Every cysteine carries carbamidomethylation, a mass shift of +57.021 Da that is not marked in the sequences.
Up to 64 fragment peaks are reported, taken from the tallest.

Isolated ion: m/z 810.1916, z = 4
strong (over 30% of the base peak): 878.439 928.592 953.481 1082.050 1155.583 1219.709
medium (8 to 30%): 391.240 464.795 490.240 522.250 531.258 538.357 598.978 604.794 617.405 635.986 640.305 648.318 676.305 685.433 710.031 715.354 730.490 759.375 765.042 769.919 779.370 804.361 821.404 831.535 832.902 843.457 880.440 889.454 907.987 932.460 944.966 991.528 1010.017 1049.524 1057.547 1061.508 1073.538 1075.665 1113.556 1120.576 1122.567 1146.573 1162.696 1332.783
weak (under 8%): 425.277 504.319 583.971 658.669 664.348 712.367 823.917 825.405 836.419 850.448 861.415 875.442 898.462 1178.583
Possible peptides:
#1 FRADGEQKEFAKQELQLGSFPTILLFPK: 99%
Modifications: none; Intensity explained: 67%; Bonds covered: 19 of 27; Measured neutral mass: 3236.737 Da; Stretches of unproven order: F1-D4, G5-E6, K12-E14, F26-K28
Annotation: 391.240 is y3, 504.319 is y4, 617.405 is y5, 730.490 is y6, 831.535 is y7, 928.592 is y8, 464.795 is y8++, 1075.665 is y9, 1162.696 is y10, 1219.709 is y11, 1332.783 is y12, 490.240 is b4, 676.305 is b6, 804.361 is b7, 932.460 is b8, 1061.508 is b9, 531.258 is b9++, 604.794 is b10++, 640.305 is b11++, 832.902 is b14++, 889.454 is b15++, 953.481 is b16++, 635.986 is b16+++, 1010.017 is b17++, 1082.050 is b19++, 1155.583 is b20++, 522.250 is b9-H2O++, 759.375 is b13-H2O++, 880.440 is b15-H2O++, 944.966 is b16-NH3++, 1073.538 is b19-NH3++, 1146.573 is b20-H2O++, 425.277 is int(PTIL), 685.433 is int(PTILLF)

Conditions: The analysed material came from Arabidopsis thaliana. In vivo substrate trapping of the chloroplast chaperone CLPC1 in Arabidopsis thaliana. Rosette leaf extracts from plants expressing STREPII-tagged CLPC1 wild type or a Walker B trap mutant were affinity purified and analysed by gel-slice LC-MS/MS to find enriched interactors. Experimental condition: material: rosette leaf, StrepTactin affinity eluate. Proteins were digested with trypsin. Mass spectrometer: Q Exactive.